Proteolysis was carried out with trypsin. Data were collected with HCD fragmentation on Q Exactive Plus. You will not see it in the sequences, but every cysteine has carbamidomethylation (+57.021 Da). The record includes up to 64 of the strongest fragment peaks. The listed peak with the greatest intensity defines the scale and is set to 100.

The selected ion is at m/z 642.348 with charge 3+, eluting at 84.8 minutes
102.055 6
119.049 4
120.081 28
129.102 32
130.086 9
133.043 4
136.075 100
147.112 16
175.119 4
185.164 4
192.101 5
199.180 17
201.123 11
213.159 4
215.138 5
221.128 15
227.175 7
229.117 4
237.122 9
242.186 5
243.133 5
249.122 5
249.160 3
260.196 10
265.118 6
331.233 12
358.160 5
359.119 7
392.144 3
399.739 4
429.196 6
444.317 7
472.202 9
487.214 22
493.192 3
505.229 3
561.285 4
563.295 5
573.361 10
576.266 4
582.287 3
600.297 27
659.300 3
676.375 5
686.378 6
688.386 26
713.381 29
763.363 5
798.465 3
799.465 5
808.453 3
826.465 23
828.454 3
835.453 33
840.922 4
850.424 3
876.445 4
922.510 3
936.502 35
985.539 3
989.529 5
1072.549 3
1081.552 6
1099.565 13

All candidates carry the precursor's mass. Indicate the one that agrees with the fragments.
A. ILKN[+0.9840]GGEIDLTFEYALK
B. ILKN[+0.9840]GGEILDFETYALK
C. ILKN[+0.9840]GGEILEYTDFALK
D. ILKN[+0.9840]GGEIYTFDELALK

D, which is ILKN[+0.9840]GGEIYTFDELALK. Matching the b and y ions to the spectrum gives 7 for A, 7 for B, 7 for C and 13 for D.

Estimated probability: 90%
Explained peaks: 102.055: imm(E), 120.081: imm(F), 129.102: y1-H2O, 130.086: y1-NH3, 136.075: imm(Y), 147.112: y1, 199.180: a2, 215.138: internal-EI-CO, 221.128: internal-TF-CO, 227.175: b2, 237.122: internal-YT-CO, 242.186: y2-H2O, 243.133: internal-EI, 249.122: internal-TF, 260.196: y2, 265.118: internal-YT, 331.233: y3, 358.160: internal-DEL, 359.119: internal-N[+0.9840]GGE, 392.144: internal-FDE, 429.196: internal-DELA, 444.317: y4, 493.192: internal-TFDE, 505.229: internal-FDEL, 573.361: y5, 688.386: y6, 713.381: b7, 798.465: a8, 808.453: b8-H2O, 826.465: b8, 835.453: y7, 840.922: y15-H2O^2, 936.502: y8, 989.529: b9, 1081.552: y9-H2O, 1099.565: y9